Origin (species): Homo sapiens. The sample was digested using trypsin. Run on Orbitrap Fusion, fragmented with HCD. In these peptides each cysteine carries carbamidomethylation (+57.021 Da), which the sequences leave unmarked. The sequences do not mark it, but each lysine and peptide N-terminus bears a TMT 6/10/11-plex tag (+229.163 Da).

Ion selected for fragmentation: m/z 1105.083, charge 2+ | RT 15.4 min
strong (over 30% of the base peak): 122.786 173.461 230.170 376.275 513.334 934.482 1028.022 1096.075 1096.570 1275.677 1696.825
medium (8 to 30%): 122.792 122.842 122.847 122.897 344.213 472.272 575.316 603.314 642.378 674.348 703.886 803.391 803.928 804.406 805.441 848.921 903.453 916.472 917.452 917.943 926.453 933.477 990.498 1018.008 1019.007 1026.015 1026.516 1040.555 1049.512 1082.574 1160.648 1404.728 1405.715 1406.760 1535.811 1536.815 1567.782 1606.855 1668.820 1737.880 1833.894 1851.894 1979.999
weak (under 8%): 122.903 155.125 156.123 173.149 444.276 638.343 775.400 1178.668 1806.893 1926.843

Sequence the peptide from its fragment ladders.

Neutral mass 2208.151 Da (precursor m/z 1105.083, 2+).

y ladder from the C-terminus, baseline water + proton = 19.018:
y1 376.275: +357.257 = K(+229.16)
y2 513.334: +137.059 = H
y3 642.378: +129.044 = E
y4 805.441: +163.063 = Y
y5 934.482: +129.041 = E
y6 1049.512: +115.030 = D
y7 1406.760: +357.248 = K(+229.16)
y8 1535.811: +129.051 = E
y9 1606.855: +71.044 = A
y10 1737.880: +131.025 = M
End of the y ladder to MH+: 471.28 = perhaps E + L/I, or N + Q, after taking off the terminal +229.16 (order unknown)

b ions read from the N-terminal end; the starting point is a proton (1.007):
b1 344.213: +343.206 = N with the terminal +229.16
b2 472.272: +128.059 = Q
b3 603.314: +131.042 = M
b4 674.348: +71.034 = A
b5 803.391: +129.043 = E
b6 1160.648: +357.257 = K(+229.16)
b7 1275.677: +115.029 = D
b8 1404.728: +129.051 = E
b9 1567.782: +163.054 = Y
b10 1696.825: +129.043 = E
b11 1833.894: +137.069 = H
Subtracting water and the last b ion from MH+: 357.25 = K(+229.16)

Record: peptide NQMAEKDEYEHK, matched; mass 2208.145 Da, calculated.

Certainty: 0.99
Fragment matches: 230.170 (whole tag); 1096.570 (precursor-NH3 2+); 1275.677 (b7); 513.334 (y2); 376.275 (y1); 934.482 (y5); 1096.075 (precursor-H2O 2+); 1696.825 (b10); 1406.760 (y7); 1833.894 (b11); 472.272 (b2); 344.213 (b1); 803.391 (b5); 1160.648 (b6); 603.314 (b3); 805.441 (y4); 1404.728 (b8); 1049.512 (y6); 848.921 (b10 2+); 674.348 (b4); 1606.855 (y9); 1567.782 (b9); 642.378 (y3); 703.886 (y7 2+); 933.477 (y11 2+); 917.452 (b11 2+); 575.316 (a3); 1737.880 (y10); 803.928 (y9 2+); 1536.815 (y8 isotope); 1668.820 (a10); 916.472 (y5-H2O); 1535.811 (y8); 444.276 (a2); 775.400 (a5); 638.343 (b7 2+)